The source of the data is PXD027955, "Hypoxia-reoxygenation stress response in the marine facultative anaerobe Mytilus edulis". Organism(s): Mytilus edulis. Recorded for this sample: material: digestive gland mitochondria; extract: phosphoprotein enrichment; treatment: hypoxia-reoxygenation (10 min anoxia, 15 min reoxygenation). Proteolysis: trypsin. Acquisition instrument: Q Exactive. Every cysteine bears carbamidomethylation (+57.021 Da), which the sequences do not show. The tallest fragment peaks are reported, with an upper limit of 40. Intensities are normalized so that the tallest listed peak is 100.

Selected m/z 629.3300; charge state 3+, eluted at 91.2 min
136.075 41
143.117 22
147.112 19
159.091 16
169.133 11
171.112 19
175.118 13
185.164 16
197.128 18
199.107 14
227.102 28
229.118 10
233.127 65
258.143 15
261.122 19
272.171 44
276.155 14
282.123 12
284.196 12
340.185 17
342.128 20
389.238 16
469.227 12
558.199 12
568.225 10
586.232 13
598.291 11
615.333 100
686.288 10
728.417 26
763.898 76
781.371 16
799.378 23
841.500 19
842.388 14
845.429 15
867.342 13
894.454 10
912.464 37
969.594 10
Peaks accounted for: y1 +K 147.11, y2 +E 276.16, y3 +I 389.24, y5 +PE 615.33, y6 +I 728.42, y7 +L 841.50, y8 +K 969.59, y13(2+) 763.90, y14(2+) +Y 845.43, b2 +VP 197.13, y2-H2O 258.14, a2 169.13, int. PE-CO 199.11, int. PE 227.10, int. PY-CO 233.13, int. PY 261.12, int. IPE 340.19, int. PED 342.13, int. PEIE 469.23, int. PEDSE 558.20, immonium Y 136.08
Shortlist:
1. VPYPEDSEKLIPEIEK | 99%
Modified residues: none; Elemental formula: C86H136N18O29; Precursor error: -2.1 ppm; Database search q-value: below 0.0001; Observed mass: 1884.968 Da; Stretches of unproven order: V1-P2, P4-E8, P12-E13